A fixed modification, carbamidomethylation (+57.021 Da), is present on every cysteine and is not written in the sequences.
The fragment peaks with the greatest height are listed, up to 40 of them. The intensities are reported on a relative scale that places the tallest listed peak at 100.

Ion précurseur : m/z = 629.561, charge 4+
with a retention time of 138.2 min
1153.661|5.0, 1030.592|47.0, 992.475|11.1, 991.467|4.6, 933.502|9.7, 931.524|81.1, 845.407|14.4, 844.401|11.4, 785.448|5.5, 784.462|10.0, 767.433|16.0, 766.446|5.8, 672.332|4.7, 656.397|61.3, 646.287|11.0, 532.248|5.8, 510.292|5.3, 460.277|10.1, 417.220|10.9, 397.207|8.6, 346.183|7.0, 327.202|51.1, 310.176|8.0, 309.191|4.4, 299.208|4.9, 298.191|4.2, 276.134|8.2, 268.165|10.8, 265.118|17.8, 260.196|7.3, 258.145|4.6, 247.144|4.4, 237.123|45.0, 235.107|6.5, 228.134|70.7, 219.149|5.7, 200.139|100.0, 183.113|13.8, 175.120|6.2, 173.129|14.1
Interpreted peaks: 175.12 -> y(1)+; 346.18 -> y(3)+; 417.22 -> y(4)+; 532.25 -> y(5)+; 646.29 -> y(6)+; 258.15 -> b(3)+; 992.48 -> b(18)++; 183.11 -> b(2)-H2O+; 173.13 -> a(2)+
Top hit: SLGLNPFYHHADVVFTANDAGNR
Estimated probability: 90%
Modified residues: none; Intensity explained: 12%; Bond coverage: 6 of 22; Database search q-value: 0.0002; From protein: Transthyretin (TTR, H0ZKE0); Residues: 75-97; Organism: Taeniopygia guttata; Observed mass: 2514.215 Da

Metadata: The sample was obtained from Taeniopygia guttata. The sample: run type: fraction series; extract: RIPA buffer protein extract, SDS-PAGE in-gel tryptic digest. The protein sample was treated with trypsin for digestion. Spectra were recorded on Q Exactive using HCD fragmentation.